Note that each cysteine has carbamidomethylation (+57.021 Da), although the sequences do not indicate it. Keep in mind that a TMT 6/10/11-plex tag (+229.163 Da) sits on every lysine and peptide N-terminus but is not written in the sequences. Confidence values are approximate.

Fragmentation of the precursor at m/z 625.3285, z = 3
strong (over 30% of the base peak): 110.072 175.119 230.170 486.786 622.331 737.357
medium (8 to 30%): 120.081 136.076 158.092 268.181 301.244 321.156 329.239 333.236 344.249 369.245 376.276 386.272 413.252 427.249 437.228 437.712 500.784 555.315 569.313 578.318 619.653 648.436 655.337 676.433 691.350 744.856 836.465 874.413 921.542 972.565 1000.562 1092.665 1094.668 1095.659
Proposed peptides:
* RPPLCFHN[Deamidated]GVQYR: 0.99
Chemical formula: C81[13C]4H129N24[15N]O21S; Theoretical neutral mass: 1872.9620 Da; Precursor error: +0.9 ppm; Backbone bonds with an ion: 7 of 12; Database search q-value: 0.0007; Organism: Rattus norvegicus; Stretches of unproven order: P2-C5, V10-Y12
What each peak is: 622.331 = y5+, 110.072 = immonium H, 737.357 = y6+, 230.170 = cleaved tag, 175.119 = y1+, 120.081 = immonium F, 569.313 = b7++, 972.565 = a6+, 874.413 = y7+, 386.272 = b1+, 427.249 = b5++, 136.076 = immonium Y, 437.712 = y7++, 619.653 = prec-NH3+++, 655.337 = b9++, 676.433 = b4-NH3+, 158.092 = y1-NH3+, 321.156 = y2-NH3+, 744.856 = y12++, 1000.562 = b6+, 500.784 = b6++, 836.465 = b5-NH3+

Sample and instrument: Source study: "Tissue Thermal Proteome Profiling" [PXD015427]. The biological material was derived from Rattus norvegicus. The protease used was trypsin. Acquisition: HCD on Q Exactive.